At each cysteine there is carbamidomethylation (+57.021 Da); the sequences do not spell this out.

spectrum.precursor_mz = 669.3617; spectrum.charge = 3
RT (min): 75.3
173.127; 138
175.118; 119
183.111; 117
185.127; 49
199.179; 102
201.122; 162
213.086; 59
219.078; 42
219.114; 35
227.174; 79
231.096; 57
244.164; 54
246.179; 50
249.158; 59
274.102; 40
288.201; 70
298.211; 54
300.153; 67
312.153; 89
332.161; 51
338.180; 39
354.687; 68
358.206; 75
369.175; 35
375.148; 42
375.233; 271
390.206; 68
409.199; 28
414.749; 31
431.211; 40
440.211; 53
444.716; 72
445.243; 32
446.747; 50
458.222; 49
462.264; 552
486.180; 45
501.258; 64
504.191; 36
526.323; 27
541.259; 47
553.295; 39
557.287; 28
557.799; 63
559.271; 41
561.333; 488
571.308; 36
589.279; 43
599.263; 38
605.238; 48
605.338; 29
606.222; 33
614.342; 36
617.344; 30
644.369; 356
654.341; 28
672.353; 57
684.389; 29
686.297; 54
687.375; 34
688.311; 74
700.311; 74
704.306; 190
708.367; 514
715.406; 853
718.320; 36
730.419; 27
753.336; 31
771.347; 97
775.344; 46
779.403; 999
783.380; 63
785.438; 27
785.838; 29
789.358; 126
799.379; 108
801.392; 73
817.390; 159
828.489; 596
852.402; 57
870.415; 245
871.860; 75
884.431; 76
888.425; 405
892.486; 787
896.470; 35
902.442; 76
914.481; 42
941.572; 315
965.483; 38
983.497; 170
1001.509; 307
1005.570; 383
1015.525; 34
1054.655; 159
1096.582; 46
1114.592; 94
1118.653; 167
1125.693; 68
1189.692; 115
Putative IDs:
1. VTETSADLALLLAM(ox)VSSLR (very strong)
Precursor error: -6.6 ppm; Matched intensity: 81%; Cleavages seen: 15 of 18; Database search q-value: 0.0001; Precursor neutral mass: 2005.063 Da
Fragment ions:
  173.127 a2
  175.118 y1
  183.111 b2-H2O
  185.127 int. LA
  199.179 int. LL-CO
  201.122 b2
  213.086 int. TE-H2O
  219.078 int. AM(ox)
  227.174 int. LL
  231.096 int. TE
  274.102 int. SAD
  288.201 y2
  298.211 int. LAL
  300.153 int. ADL
  312.153 b3-H2O
  332.161 int. LAM(ox)
  354.687 y6²⁺
  358.206 y3-NH3
  375.148 int. TSAD
  375.233 y3
  390.206 y7²⁺
  414.749 y8-CH4SO²⁺
  431.211 b4
  445.243 y4-NH3
  446.747 y8²⁺
  462.264 y4
  561.333 y5
  589.279 b6
  644.369 y6-CH4SO
  686.297 b7-H2O
  704.306 b7
  708.367 y6
  715.406 y7-CH4SO
  779.403 y7
  799.379 b8-H2O
  817.390 b8
  828.489 y8-CH4SO
  870.415 b9-H2O
  888.425 b9
  892.486 y8
  941.572 y9-CH4SO
  983.497 b10-H2O
  1001.509 b10
  1005.570 y9
  1054.655 y10-CH4SO
  1096.582 b11-H2O
  1114.592 b11
  1118.653 y10
  1125.693 y11-CH4SO
  1189.692 y11

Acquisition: Proteolysis was carried out with trypsin. Fragmentation was carried out by HCD, with Orbitrap Fusion Lumos as the instrument.